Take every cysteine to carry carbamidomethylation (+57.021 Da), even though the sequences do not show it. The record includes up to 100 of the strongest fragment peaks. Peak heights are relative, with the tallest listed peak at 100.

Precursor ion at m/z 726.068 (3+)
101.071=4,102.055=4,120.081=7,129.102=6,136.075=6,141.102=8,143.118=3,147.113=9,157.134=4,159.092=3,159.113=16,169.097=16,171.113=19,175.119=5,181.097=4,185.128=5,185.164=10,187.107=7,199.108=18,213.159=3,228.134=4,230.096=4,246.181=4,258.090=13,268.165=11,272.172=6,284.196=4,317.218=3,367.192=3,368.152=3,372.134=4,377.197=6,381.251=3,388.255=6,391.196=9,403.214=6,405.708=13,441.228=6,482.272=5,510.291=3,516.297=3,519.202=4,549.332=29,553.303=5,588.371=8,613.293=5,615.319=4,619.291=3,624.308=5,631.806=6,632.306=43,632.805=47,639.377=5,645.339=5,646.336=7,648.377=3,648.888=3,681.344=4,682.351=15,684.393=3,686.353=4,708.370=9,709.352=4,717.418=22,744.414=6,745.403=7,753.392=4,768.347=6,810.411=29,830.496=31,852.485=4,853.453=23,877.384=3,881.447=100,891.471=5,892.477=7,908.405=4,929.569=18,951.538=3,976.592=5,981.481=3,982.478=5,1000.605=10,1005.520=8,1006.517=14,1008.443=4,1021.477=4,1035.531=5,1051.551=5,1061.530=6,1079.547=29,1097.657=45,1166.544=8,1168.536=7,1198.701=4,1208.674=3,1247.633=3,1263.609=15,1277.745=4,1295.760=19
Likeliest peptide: RLPDAEAGAPTPAVLETVAAVK
Confidence: almost certain, 99%
Mods: none
Molecular formula: C96H162N26O31
Intensity explained: 62%
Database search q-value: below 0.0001
Measured neutral mass: 2175.182 Da
Peak assignments: [(102.055, "immonium E"), (129.102, "y1-H2O"), (141.102, "AP-CO internal"), (143.118, "AV-CO internal"), (147.113, "y1"), (159.113, "y3(2+)"), (169.097, "AP internal"), (171.113, "AV internal"), (175.119, "b3-H2O(2+)"), (181.097, "PT-H2O internal"), (185.164, "VL-CO internal"), (199.108, "PT internal"), (213.159, "VL internal"), (246.181, "y2"), (268.165, "PAV internal"), (284.196, "AVL internal"), (317.218, "y3"), (377.197, "b7(2+)"), (381.251, "PAVL internal"), (388.255, "y4"), (405.708, "b8(2+)"), (441.228, "b9(2+)"), (482.272, "b4"), (510.291, "PAVLE internal"), (549.332, "y11(2+)"), (588.371, "y6"), (615.319, "b13-H2O(2+)"), (639.377, "y13-H2O(2+)"), (648.377, "y13(2+)"), (682.351, "b6"), (717.418, "y7"), (753.392, "b7"), (810.411, "b8"), (830.496, "y8"), (853.453, "a9"), (881.447, "b9"), (929.569, "y9"), (1000.605, "y10"), (1051.551, "a11"), (1061.530, "b11-H2O"), (1079.547, "b11"), (1097.657, "y11"), (1198.701, "y12"), (1247.633, "b13"), (1277.745, "y13-H2O"), (1295.760, "y13")]
Probably co-isolated: SVPCNFVEIMPR, charge 2, m/z 724.85; its peaks: b2 187.107, y2 272.172, y3 403.214, y4 516.297, y5 645.339, y7 891.471, y8 1005.520

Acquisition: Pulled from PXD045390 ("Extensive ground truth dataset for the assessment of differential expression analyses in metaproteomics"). Cleavage enzyme: trypsin. Tandem mass spectra were obtained on Orbitrap Exploris 480 by means of HCD fragmentation.